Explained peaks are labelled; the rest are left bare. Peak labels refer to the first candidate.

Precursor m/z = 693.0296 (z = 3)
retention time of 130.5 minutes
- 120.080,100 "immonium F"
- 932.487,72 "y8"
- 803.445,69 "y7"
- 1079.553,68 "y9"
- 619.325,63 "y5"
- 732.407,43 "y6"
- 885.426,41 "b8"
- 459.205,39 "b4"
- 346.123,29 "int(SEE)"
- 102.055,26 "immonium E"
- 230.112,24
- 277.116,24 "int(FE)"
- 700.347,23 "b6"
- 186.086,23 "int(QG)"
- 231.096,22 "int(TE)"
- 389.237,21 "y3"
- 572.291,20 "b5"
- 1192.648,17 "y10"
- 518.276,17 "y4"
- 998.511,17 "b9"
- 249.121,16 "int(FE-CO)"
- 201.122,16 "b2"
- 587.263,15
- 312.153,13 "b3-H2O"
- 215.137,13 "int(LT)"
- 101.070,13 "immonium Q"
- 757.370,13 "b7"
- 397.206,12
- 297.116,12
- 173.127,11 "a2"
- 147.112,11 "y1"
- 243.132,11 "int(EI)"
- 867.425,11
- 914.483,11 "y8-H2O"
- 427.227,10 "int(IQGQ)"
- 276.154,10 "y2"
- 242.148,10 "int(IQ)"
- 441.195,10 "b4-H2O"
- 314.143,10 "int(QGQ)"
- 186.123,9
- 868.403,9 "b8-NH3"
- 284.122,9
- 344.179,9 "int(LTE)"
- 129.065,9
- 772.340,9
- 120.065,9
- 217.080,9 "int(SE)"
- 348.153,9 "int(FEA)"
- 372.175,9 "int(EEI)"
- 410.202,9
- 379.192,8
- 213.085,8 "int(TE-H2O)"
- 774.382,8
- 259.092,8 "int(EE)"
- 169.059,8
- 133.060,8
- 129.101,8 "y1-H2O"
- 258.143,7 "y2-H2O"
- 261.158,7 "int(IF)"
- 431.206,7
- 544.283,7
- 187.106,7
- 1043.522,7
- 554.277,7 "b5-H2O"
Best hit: ISEEIQGQIFEALTELEK (very strong, 99%)
Monoisotopic mass: 2076.0627 Da; Precursor error: +2.1 ppm; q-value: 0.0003; Protein's organism: Blautia producta

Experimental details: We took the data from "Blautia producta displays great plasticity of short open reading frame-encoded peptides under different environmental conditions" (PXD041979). Taxonomy: Blautia producta ATCC 27340 = DSM 2950. Conditions of this sample: strain: DSM 2950; genome: CP039126; material: cells; time: exponential phase; medium: YCFA; extract: low-molecular-weight fraction, basic depletion (ACN/TEAB). Cleaved with trypsin. Note that fragmentation was by HCD.